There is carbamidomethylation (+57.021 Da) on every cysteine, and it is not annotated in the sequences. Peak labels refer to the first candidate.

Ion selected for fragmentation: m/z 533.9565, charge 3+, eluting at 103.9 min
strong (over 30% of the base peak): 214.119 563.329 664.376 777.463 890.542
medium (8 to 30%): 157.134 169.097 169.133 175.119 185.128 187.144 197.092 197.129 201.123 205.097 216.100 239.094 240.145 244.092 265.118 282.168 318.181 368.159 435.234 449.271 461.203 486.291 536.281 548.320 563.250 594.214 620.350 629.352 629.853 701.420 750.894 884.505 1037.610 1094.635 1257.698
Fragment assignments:
b2-17 197.092
GF internal 205.097
b2 214.119
NE internal 244.092
y4^2 282.168
GFL internal 318.181
YGF internal 368.159
b5 563.250
y4 563.329
y10-18^2 620.350
y10^2 629.352
y10^2 M+1 629.853
y5 664.376
y12^2 750.894
y6 777.463
y7 890.542
y8 1037.610
y9 1094.635
y10 1257.698
Best hit: VNEYGFLITPYRK [very strong]
Formula: C76H114N18O20; Monoisotopic mass: 1598.8457 Da; Mass error: +1.2 ppm; Matched intensity: 62%; Cleavages seen: 9 of 12; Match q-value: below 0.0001; Species: Aquifex aeolicus; Measured neutral mass: 1598.848 Da; Order not shown by the fragments: P10-K13

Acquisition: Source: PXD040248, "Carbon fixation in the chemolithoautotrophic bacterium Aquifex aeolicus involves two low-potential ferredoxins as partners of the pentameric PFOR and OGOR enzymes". In terms of species, the sample is from Aquifex aeolicus. The sample: strain: VF5; material: cells; medium: SME mineral medium with H2/CO2 and thiosulfate; time: late exponential phase; extract: soluble fraction. Cleavage enzyme: trypsin. Tandem mass spectra were obtained on Q Exactive by means of HCD fragmentation.